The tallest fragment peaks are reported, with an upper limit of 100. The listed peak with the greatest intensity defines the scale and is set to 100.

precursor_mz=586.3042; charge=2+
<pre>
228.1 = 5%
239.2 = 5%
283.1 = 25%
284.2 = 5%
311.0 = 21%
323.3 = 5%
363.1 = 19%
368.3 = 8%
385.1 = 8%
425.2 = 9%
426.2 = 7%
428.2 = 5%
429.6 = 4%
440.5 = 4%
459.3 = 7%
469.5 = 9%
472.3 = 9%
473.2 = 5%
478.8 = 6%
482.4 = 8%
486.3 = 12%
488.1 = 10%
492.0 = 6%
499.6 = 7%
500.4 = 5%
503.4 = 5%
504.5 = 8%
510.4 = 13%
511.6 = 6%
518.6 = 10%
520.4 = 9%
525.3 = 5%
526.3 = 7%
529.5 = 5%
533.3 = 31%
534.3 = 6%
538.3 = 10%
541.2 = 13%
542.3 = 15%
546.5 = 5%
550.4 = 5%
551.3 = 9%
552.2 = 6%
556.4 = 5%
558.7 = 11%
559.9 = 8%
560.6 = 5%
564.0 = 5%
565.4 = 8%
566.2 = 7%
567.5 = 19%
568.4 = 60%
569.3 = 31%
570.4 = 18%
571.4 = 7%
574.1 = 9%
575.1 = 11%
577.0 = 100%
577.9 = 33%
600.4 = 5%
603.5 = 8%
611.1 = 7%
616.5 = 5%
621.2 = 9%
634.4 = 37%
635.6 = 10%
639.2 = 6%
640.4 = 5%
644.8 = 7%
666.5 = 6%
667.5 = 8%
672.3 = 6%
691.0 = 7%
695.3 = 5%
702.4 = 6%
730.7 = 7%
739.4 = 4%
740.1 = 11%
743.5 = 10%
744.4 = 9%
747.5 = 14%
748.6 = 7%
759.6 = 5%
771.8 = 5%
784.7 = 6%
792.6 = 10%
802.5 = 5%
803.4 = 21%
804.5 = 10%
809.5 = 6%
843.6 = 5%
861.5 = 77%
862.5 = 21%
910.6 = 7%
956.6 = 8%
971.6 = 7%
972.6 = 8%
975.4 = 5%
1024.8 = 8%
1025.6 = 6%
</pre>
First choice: FYNLTGISEK, very high, 99%
Error: +1.5 ppm | Protein match: Protein DltD (dltD, A0A9P3YS50) | Location: 329-338 | Taxon: Clostridioides difficile
Assigned peaks:
y3: 363.1
y5: 533.3
y6: 634.4
y7: 747.5
y8: 861.5
b3: 425.2
b4: 538.3
b7: 809.5
a2: 283.1
p-H2O^2: 577.0
y5 M+1: 534.3
y7 M+1: 748.6
y8 M+1: 862.5

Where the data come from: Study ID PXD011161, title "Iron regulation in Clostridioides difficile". Material from Clostridioides difficile 050-P50-2011 was analysed. Sample conditions: material: cells (cytoplasmic proteome); genotype: wild type; treatment: high iron; dose: 15 µM iron; time: exponential growth phase; medium: Clostridium difficile minimal medium (CDMM). Digestion enzyme: trypsin. The fragmentation method was CID, and the measurements were made on LTQ Orbitrap Elite. Low-resolution MS/MS; allow 0.5 m/z on fragment masses.